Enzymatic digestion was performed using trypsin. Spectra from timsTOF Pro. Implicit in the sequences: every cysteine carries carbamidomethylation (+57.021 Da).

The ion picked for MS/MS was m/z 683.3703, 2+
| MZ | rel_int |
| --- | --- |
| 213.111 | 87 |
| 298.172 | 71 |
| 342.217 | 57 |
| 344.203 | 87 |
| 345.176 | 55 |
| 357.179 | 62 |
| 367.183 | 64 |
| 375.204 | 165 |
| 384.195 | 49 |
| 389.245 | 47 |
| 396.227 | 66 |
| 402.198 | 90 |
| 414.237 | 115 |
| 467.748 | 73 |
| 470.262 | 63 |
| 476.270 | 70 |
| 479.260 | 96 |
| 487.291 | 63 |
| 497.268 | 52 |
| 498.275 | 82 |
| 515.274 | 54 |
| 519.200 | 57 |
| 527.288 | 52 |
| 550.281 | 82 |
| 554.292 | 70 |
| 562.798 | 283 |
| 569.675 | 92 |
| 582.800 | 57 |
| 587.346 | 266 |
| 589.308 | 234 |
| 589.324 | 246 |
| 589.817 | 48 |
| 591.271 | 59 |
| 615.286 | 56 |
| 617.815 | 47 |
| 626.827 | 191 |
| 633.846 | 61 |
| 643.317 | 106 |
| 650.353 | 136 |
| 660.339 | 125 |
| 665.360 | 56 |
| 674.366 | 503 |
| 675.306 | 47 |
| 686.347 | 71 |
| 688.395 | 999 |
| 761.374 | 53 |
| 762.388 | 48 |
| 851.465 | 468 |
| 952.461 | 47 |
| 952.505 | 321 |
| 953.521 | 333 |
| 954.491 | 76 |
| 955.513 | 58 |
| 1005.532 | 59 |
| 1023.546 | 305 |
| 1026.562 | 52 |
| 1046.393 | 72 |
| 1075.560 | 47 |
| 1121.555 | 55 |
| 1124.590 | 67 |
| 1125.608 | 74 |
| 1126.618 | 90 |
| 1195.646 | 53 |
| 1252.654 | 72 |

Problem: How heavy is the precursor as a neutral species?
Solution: That works out to 1364.726 Da: (m/z − 1.00728) × 2.

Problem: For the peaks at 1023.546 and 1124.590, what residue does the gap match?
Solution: Here the gap is 101.044, a match for threonine (T) with its residue mass of 101.048.

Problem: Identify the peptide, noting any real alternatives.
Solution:
1. IGATATYTLVAER (confidence 99%)

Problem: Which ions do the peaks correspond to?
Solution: [(375.204, "y3"), (587.346, "y5"), (688.395, "y6"), (851.465, "y7"), (952.505, "y8"), (1023.546, "y9"), (1124.590, "y10"), (562.798, "y10 2+"), (1195.646, "y11"), (1252.654, "y12"), (626.827, "y12 2+"), (414.237, "b5"), (515.274, "b6"), (467.748, "y8-H2O 2+"), (1005.532, "y9-H2O"), (554.292, "y10-NH3 2+"), (589.308, "y11-H2O 2+"), (589.817, "y11-NH3 2+"), (617.815, "y12-H2O 2+"), (396.227, "b5-H2O"), (497.268, "b6-H2O"), (660.339, "b7-H2O"), (761.374, "b8-H2O"), (674.366, "p-H2O 2+"), (345.176, "int. ATAT")]

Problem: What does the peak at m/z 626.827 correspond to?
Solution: The peak at m/z 626.827 is the ion y12 2+, which here means the last 12 residues (GATATYTLVAER), charge 2+.

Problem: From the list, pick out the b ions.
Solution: b5 and b6.